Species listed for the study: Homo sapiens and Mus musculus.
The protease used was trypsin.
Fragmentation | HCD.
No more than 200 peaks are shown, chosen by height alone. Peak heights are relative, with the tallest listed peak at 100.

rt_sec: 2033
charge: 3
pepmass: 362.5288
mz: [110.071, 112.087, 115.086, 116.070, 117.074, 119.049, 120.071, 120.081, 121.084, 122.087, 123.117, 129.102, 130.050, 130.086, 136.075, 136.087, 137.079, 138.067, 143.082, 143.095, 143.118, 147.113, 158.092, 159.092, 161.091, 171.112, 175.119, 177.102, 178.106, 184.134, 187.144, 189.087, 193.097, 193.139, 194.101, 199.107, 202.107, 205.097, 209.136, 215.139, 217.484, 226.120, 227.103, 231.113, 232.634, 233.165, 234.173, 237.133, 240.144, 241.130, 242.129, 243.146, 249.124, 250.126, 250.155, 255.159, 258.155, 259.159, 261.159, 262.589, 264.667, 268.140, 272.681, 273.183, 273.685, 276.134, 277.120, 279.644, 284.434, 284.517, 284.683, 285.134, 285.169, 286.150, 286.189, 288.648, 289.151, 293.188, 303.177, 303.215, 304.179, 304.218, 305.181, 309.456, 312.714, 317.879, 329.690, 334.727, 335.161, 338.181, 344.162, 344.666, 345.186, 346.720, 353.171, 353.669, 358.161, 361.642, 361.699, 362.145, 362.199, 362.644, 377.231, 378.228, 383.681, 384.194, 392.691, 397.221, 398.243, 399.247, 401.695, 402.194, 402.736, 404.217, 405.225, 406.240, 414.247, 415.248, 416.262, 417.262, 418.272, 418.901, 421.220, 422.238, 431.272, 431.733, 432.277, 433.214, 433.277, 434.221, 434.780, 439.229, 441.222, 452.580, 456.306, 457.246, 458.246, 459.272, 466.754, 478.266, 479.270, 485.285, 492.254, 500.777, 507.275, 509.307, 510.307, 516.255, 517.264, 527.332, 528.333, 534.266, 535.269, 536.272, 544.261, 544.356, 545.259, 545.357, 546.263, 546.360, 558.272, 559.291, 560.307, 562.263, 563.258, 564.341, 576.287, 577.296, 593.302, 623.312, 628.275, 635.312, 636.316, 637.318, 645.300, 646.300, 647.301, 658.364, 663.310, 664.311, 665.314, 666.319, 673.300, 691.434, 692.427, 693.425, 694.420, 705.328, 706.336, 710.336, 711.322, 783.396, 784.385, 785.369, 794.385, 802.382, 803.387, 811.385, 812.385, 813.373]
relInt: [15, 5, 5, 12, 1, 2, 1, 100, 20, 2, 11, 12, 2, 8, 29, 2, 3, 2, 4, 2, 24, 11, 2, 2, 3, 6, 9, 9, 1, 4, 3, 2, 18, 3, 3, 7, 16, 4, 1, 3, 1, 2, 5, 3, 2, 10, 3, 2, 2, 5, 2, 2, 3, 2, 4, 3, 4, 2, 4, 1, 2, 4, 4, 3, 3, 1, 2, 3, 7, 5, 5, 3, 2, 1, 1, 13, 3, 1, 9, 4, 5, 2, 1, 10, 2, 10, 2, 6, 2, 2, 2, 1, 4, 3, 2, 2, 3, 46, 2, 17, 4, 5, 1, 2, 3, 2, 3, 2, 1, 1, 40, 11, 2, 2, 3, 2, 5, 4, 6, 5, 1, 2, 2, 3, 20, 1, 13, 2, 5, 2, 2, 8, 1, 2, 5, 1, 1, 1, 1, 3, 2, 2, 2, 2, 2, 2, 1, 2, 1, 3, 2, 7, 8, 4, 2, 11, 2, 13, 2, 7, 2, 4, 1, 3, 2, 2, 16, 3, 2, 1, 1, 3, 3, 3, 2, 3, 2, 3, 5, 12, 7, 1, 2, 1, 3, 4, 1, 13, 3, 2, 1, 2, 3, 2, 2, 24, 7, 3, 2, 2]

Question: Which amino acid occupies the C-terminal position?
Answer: Arginine (R)

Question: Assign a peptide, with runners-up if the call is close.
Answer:
- LGIPEHTYR 99%

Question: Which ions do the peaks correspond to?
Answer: 110.071 immonium H, 112.087 immonium R-NH3, 136.075 immonium Y, 137.079 immonium Y M+1, 143.118 a2+, 158.092 y1-NH3+, 171.112 b2+, 175.119 y1+, 279.644 y4-H2O++, 288.648 y4++, 289.151 y4++ M+1, 338.181 y2+, 344.162 y5-H2O++, 344.666 y5-H2O++ M+1, 353.171 y5++, 353.669 y5++ M+1, 392.691 y6-H2O++, 401.695 y6++, 402.194 y6++ M+1, 421.220 y3-H2O+, 439.229 y3+, 558.272 y4-H2O+, 576.287 y4+, 577.296 y4+ M+1, 628.275 int(PEHTY), 705.328 y5+, 706.336 y5+ M+1, 802.382 y6+, 803.387 y6+ M+1